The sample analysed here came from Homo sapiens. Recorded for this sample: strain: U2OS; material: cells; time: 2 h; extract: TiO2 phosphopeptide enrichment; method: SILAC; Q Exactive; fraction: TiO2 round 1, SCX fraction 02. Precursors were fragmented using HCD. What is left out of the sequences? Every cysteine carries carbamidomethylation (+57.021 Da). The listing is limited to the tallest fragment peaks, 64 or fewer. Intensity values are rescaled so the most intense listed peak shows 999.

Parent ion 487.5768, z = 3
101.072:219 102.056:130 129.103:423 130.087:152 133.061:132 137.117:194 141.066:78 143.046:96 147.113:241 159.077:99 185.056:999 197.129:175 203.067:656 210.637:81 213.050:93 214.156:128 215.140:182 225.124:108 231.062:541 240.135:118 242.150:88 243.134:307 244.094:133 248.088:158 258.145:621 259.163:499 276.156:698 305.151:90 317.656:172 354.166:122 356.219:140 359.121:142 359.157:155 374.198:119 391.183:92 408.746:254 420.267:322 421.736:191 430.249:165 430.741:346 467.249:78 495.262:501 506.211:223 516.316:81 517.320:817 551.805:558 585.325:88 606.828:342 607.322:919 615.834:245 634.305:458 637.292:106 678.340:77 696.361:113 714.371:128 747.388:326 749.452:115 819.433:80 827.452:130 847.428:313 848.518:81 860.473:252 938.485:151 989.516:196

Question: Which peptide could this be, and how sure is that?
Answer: DDQLELIKDDEK, confident, 99%

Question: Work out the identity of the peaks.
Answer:
mz,ion
101.07,Q immonium
102.06,E immonium
129.10,y1-H2O
130.09,y1-NH3
147.11,y1
203.07,a2
213.05,b2-H2O
214.16,int(QL-CO)
215.14,int(LE-CO)
225.12,int(LE-H2O)
231.06,b2
242.15,int(QL)
243.13,int(LE)
244.09,int(DQ)
258.15,y2-H2O
276.16,y2
317.66,y5 2+
356.22,int(LEL)
359.12,b3
359.16,int(KDD)
374.20,y6 2+
391.18,y3
421.74,y7-H2O 2+
430.74,y7 2+
495.26,y8 2+
506.21,y4
551.81,y9 2+
606.83,y10-H2O 2+
607.32,y10-NH3 2+
615.83,y10 2+
634.31,y5
747.39,y6
860.47,y7
938.49,b8-NH3
989.52,y8

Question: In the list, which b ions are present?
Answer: b2 and b3.

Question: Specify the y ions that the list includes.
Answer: y1, y2, y3, y4, y5, y6, y7, y8, y9 and y10.